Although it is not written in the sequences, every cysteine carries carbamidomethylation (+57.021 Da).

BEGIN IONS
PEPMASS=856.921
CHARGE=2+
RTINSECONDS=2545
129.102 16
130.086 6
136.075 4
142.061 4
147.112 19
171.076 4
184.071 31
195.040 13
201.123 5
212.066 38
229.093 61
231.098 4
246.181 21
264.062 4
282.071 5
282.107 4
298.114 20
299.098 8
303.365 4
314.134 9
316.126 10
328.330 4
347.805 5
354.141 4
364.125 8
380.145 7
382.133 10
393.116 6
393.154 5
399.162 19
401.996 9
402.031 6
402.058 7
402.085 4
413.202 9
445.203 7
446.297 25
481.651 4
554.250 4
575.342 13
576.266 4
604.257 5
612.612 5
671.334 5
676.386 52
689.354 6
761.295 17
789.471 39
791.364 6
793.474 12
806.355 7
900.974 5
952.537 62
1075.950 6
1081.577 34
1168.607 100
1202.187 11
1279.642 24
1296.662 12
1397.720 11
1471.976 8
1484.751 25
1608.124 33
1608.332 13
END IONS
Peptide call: NNSTQSEYITETVVK (confident, 99%)
Calculated mass: 1711.8265 Da
Matched intensity: 69%
Backbone bonds with an ion: 12 of 14
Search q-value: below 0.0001
Protein: SH3_10 domain-containing protein (A0A5K4F489)
Location: 669-683
Organism: Schistosoma mansoni
Identified fragments:
147.11: y(1)
246.18: y(2)
446.30: y(4)
575.34: y(5)
676.39: y(6)
789.47: y(7)
952.54: y(8)
1081.58: y(9)
1168.61: y(10)
1296.66: y(11)
1397.72: y(12)
1484.75: y(13)
229.09: b(2)
316.13: b(3)
761.30: b(7)
129.10: y(1)-H2O
130.09: y(1)-NH3
1279.64: y(11)-NH3
212.07: b(2)-NH3
298.11: b(3)-H2O
299.10: b(3)-NH3
399.16: b(4)-H2O
201.12: TV internal
231.10: TE internal
380.15: SEY internal
136.08: immonium Y

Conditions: The sample material stems from Schistosoma mansoni. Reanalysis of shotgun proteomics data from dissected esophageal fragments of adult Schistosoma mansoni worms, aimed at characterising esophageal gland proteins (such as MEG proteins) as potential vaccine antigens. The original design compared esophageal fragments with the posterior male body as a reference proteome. Conditions of this sample: material: esophageal fragment of adult worm; time: adult, 45 days after mouse infection. Proteolytic enzyme: trypsin. MS used: Q Exactive HF.